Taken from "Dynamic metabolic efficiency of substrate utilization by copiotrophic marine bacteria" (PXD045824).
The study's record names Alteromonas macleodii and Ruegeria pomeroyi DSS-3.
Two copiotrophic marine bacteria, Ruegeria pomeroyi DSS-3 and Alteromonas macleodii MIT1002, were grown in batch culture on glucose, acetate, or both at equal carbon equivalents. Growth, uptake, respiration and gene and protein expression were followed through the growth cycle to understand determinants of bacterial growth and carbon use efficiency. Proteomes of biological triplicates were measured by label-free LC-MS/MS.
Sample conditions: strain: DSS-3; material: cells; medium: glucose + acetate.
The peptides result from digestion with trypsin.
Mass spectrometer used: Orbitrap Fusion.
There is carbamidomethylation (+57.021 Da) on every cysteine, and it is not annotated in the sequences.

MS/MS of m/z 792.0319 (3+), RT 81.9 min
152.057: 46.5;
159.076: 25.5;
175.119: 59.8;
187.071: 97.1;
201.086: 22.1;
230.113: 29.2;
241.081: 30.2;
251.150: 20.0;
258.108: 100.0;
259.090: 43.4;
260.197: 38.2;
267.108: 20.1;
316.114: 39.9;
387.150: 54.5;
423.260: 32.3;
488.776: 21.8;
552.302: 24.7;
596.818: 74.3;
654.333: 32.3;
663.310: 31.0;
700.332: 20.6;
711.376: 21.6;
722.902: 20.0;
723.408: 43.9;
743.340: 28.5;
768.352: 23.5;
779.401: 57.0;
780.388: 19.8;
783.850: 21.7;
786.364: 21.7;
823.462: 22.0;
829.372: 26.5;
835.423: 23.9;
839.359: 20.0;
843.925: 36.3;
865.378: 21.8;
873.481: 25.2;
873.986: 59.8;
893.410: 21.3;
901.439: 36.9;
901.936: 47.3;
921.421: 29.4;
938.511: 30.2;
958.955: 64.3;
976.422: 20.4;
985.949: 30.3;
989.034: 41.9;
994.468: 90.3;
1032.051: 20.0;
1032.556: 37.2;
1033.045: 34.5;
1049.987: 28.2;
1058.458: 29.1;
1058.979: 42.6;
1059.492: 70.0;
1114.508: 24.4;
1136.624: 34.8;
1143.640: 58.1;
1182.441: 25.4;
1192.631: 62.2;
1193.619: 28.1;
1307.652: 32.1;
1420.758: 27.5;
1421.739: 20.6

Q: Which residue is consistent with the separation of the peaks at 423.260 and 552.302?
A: The observed gap, 129.042, agrees with the residue mass of glutamate (E), 129.043.

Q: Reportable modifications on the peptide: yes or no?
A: The answer is no.

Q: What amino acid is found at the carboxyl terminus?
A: Lysine, written K.

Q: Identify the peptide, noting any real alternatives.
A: AGEEADDEHLDGGQRLEEYLK - confident, 99%

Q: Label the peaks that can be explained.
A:
int(GE-CO) 159.076
int(GE) 187.071
int(EA) 201.086
a3+ 230.113
int(EE-H2O) 241.081
int(HL) 251.150
b3+ 258.108
int(EE) 259.090
y2+ 260.197
int(EH) 267.108
int(GEE) 316.114
b4+ 387.150
y3+ 423.260
y4+ 552.302
y10++ 596.818
y11++ 654.333
y20+++ 768.352
y13++ 779.401
precursor-NH3+++ 786.364
y14++ 843.925
y15++ 901.439
y15++ 13C 901.936
y16++ 958.955
b18++ 976.422
y17-NH3++ 985.949
y17++ 994.468
y18-H2O++ 1049.987
y18++ 1058.979
b11+ 1182.441
y10+ 1192.631
y11+ 1307.652
y12+ 1420.758